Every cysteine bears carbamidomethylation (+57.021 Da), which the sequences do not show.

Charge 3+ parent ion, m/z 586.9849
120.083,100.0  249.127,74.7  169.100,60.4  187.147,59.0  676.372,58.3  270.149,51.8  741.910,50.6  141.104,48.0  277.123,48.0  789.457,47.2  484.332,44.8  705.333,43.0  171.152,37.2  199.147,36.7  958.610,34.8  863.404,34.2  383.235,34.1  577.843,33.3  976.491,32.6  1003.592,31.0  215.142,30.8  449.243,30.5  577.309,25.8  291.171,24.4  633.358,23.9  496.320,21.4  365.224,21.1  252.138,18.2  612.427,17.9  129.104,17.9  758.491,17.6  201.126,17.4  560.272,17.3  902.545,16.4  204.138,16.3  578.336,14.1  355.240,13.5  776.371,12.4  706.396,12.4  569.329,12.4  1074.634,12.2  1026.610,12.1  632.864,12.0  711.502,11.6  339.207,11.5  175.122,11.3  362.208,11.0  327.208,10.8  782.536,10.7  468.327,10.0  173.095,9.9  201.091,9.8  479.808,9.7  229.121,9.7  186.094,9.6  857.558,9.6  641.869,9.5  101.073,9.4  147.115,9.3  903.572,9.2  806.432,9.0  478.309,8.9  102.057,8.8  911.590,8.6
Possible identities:
1. FEAEQQDEAVKPLVR (high)
Modifications: none; Molecular formula: C77H123N21O26; Mass error: +21.6 ppm; Matched intensity: 33%; Bond coverage: 12 of 14; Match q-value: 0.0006
Fragment annotation: y(1) = 175.12, y(4) = 484.33, y(5) = 612.43, y(6) = 711.50, y(7) = 782.54, y(8) = 911.59, y(9) = 1026.61, y(10)++ = 577.84, y(11)++ = 641.87, y(12)++ = 706.40, y(13)++ = 741.91, y(14)++ = 806.43, b(2) = 277.12, y(10)-NH3++ = 569.33, y(11)-H2O++ = 632.86, y(11)-NH3++ = 633.36, a(2) = 249.13, Q immonium = 101.07, E immonium = 102.06, F immonium = 120.08
Looks chimeric with: VVISAPASGDMK (2+, m/z 587.82): y(1) = 147.12, b(2) = 199.15, y(7) = 705.33, y(8) = 776.37, y(9) = 863.40, y(10) = 976.49

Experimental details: Conditions of this sample: material: bacterial cells; medium: meat simulation medium; time: exponential growth phase. The peptides come from proteins digested with trypsin. These are HCD spectra acquired on Q Exactive HF-X.